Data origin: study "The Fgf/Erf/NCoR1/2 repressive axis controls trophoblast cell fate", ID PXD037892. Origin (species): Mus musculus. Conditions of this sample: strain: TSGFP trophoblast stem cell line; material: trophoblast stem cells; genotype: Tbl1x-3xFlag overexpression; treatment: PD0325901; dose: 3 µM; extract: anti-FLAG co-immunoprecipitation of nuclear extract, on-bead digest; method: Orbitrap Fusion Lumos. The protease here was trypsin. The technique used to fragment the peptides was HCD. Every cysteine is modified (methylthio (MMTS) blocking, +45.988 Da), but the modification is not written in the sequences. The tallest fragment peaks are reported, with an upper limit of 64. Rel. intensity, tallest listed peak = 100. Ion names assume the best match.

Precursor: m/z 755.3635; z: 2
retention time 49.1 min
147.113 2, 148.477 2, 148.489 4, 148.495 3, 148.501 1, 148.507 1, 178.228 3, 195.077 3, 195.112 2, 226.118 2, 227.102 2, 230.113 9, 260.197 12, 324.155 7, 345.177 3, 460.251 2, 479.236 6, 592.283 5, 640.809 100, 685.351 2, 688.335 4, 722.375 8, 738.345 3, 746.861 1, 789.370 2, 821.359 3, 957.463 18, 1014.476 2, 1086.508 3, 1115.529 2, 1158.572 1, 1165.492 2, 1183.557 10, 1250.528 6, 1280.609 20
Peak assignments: 460.251 is y4, 789.370 is y7, 957.463 is y9, 479.236 is y9^2, 1086.508 is y10, 1183.557 is y11, 592.283 is y11^2, 1280.609 is y12, 640.809 is y12^2, 230.113 is b2, 195.112 is int PP, 226.118 is int QP, 227.102 is int PE, 324.155 is int PPE
Best candidate: TQPPEPAAEETPSR
How sure: 90%
Alternative assignments: none in contention
Modifications: none
Chemical formula: C63H100N18O25
Error: +1.2 ppm
Bonds covered: 6 of 13
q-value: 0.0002